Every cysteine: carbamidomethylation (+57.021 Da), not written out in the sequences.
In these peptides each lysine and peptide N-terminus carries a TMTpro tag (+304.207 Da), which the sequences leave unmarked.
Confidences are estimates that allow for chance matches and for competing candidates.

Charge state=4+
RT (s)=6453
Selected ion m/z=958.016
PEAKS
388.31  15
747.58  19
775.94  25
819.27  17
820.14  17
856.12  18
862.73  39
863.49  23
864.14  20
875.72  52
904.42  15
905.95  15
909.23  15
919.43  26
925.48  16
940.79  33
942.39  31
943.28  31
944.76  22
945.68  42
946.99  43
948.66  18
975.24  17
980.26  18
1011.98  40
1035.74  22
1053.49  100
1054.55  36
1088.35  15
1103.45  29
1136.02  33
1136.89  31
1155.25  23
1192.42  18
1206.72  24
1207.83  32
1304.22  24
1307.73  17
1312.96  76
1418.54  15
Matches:
  SWTDVSLLPAFDAVGQLSSGTKPNPQVYSR - probable
Chemical formula: C160[13C]14H272N40[15N]4O52
Monoisotopic mass: 3828.0343 Da
Matched intensity: 19%
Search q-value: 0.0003
Source protein: 2'-5'-oligoadenylate synthase 3 (OAS3, Q9Y6K5)
Organism: Homo sapiens
Observed mass: 3828.035 Da
Order not shown by the fragments: S1-L8, P9-V14, G15-L17, T21-R30
Matched peaks:
| m/z | ion |
|---|---|
| 1053.49 | b17^2+ |
| 1011.98 | y16^2+ |
| 775.94 | y11^2+ |
| 1206.72 | b8 |
| 747.58 | y10^2+ |

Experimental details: Material from Homo sapiens was analysed. Experimental condition: material: cultured cells; health: pancreatic ductal adenocarcinoma (KRAS mutant); extract: total peptides (global proteome); multiplexed conditions: SCH772984 1 uM vs vehicle (DMSO), 1 h and 24 h; fraction: 8. For digestion, trypsin was used. Instrument used: Orbitrap Fusion Lumos. Fragmentation used: CID. Low-resolution MS/MS; allow 0.5 m/z on fragment masses.